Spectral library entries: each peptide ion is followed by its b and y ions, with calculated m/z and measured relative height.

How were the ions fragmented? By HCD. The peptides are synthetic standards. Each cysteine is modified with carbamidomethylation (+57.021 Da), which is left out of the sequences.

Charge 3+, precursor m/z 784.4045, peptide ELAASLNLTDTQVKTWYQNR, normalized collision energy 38
175.119 44 y1
243.134 82 b2
289.162 16 y2
314.171 35 b3
385.208 8 b4
417.220 24 y3
498.257 5 y7++
547.791 5 y8++
580.284 51 y4
585.324 7 b6
662.344 11 y10++
719.857 10 y11++
766.363 56 y5
770.381 24 y12++
826.923 12 y13++
867.411 100 y6
883.945 14 y14++
995.506 92 y7
1094.574 42 y8
1222.633 19 y9
1323.680 37 y10
1438.707 29 y11
1539.755 34 y12
1766.882 6 y14

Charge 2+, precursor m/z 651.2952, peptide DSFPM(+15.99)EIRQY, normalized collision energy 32
182.081 4 y1
203.066 6 b2
310.140 2 y2
428.205 2 y6++
447.187 1 b4
466.241 14 y3
476.731 100 y7++
550.266 9 y8++
579.325 16 y4
708.367 23 y5
855.403 19 y6
952.456 54 y7
992.451 1 b8
1099.524 2 y8

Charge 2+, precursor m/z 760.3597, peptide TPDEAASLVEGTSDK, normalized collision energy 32
147.113 12 y1
199.108 28 b2
262.140 11 y2
314.135 43 b3
349.172 22 y3
443.177 38 b4
450.219 14 y4
507.241 56 y5
514.214 24 b5
585.251 11 b6
636.284 60 y6
672.284 5 b7
709.836 32 y14++
735.352 55 y7
785.368 6 b8
848.436 30 y8
884.436 5 b9
935.468 100 y9
1006.505 93 y10
1077.542 68 y11
1171.548 1 b12
1206.585 29 y12
1321.612 50 y13
1418.665 5 y14

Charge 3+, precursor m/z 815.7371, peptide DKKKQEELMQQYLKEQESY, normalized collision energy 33
182.081 100 y1
244.129 17 b2
269.113 66 y2
314.692 1 b5++
372.224 10 b3
379.214 3 b6++
398.156 3 y3
443.735 11 b7++
500.277 30 b8++
526.214 3 y4
565.797 29 b9++
629.827 26 b10++
693.856 20 b11++
757.420 11 b6
775.388 16 b12++
783.352 21 y6
831.930 10 b13++
886.463 9 b7
895.977 3 b14++
896.436 17 y7
960.498 4 b15++
999.547 14 b8
1024.528 5 b16++
1059.499 13 y8
1089.049 4 b17++
1130.587 11 b9
1132.565 4 b18++
1187.558 3 y9
1258.646 4 b10
1386.705 1 b11

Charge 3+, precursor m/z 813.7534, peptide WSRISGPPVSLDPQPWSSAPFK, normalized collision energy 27
147.113 5 y1
294.181 3 y2
391.234 20 y3
392.709 18 b7++
430.220 3 b3
441.235 25 b8++
460.237 26 y8++
462.271 5 y4
490.769 15 b9++
534.285 21 b10++
543.304 4 b4
549.303 6 y5
572.793 62 y10++
590.827 3 b11++
636.335 9 y6
648.341 36 b12++
687.357 16 b6
760.896 7 b14++
784.410 6 b7
919.467 100 y8
980.531 24 b9
1047.526 6 y9
1067.563 11 b10
1144.579 73 y10
1180.647 11 b11
1259.605 20 y11
1295.674 52 b12
1459.722 7 y13
1520.786 5 b14

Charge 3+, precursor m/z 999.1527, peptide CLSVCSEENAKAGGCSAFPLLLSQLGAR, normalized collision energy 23
175.119 7 y1
246.156 5 y2
274.122 34 b2
303.178 5 y3
361.154 25 b3
416.262 8 y4
460.222 8 b4
534.332 40 y10++
544.320 4 y5
607.866 13 y11++
620.253 6 b5
631.352 21 y6
744.436 24 y7
891.366 17 b17++
923.504 10 y18++
959.022 3 y19++
964.900 26 b18++
970.604 5 y9
1016.044 7 y20++
1067.657 100 y10
1080.565 9 y21++
1126.511 4 b21++
1145.086 7 y22++
1183.053 5 b22++
1188.602 17 y23++
1214.726 17 y11
1268.618 40 y24++
1318.152 11 y25++
1361.668 26 y26++
1372.795 4 y13

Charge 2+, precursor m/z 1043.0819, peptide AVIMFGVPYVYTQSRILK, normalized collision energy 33
147.113 1 y1
171.113 12 b2
260.197 2 y2
284.197 39 b3
415.237 9 b4
529.382 1 y4
562.306 3 b5
616.414 2 y5
619.327 19 b6
684.388 12 y11++
718.396 4 b7
733.922 1 y12++
744.473 3 y6
762.433 1 y13++
835.967 1 y14++
845.520 7 y7
901.487 1 y15++
958.029 1 y16++
1008.584 11 y8
1107.652 5 y9
1270.715 3 y10
1367.768 100 y11
1466.837 3 y12
1523.858 14 y13
1670.927 5 y14
1801.967 1 y15

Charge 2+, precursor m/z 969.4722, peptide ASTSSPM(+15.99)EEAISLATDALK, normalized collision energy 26
147.113 4 y1
260.197 3 y2
331.234 3 y3
347.156 1 b4
434.188 7 b5
446.261 4 y4
547.309 9 y5
618.346 15 y6
678.276 1 b7
731.430 6 y7
752.882 100 y14++
796.398 23 y15++
807.319 1 b8
818.462 30 y8
839.914 9 y16++
890.438 11 y17++
931.546 15 y9
933.954 3 y18++
936.362 5 b9
1002.583 15 y10
1007.399 4 b10
1120.483 9 b11
1131.626 9 y11
1260.668 5 y12
1320.599 2 b13
1407.704 3 y13
1504.756 26 y14
1591.788 4 y15
1678.820 1 y16

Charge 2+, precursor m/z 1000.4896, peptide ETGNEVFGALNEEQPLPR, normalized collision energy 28
175.119 4 y1
231.098 4 b2
272.172 32 y2
385.256 3 y3
402.162 11 b4
482.309 52 y4
531.205 21 b5
610.367 16 y5
630.273 19 b6
739.410 16 y6
777.341 7 b7
868.452 12 y7
905.400 7 b9
982.495 46 y8
1018.484 3 b10
1095.579 36 y9
1166.616 18 y10
1223.638 79 y11
1370.706 100 y12
1469.775 23 y13
1598.817 5 y14

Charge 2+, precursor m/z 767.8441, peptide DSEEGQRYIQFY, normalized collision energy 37
182.081 100 y1
203.066 27 b2
329.150 77 y2
332.109 13 b3
401.670 11 b7++
461.151 10 b4
518.173 5 b5
646.231 5 b6
802.333 100 b7
889.457 20 y6
965.396 73 b8
1017.515 12 y7
1074.537 57 y8
1078.480 65 b9
1203.579 30 y9
1206.539 87 b10
1332.622 4 y10

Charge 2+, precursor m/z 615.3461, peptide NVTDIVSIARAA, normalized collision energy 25
161.092 2 y2
214.119 44 b2
315.166 9 b3
317.193 7 y3
388.230 18 y4
430.193 21 b4
501.314 11 y5
508.790 2 y10++
535.304 5 b10++
543.277 19 b5
558.325 1 y11++
570.822 3 b11++
588.346 53 y6
642.346 10 b6
687.415 58 y7
729.378 3 b7
800.499 17 y8
842.462 1 b8
913.499 1 b9
915.526 29 y9
1016.573 100 y10
1069.600 2 b10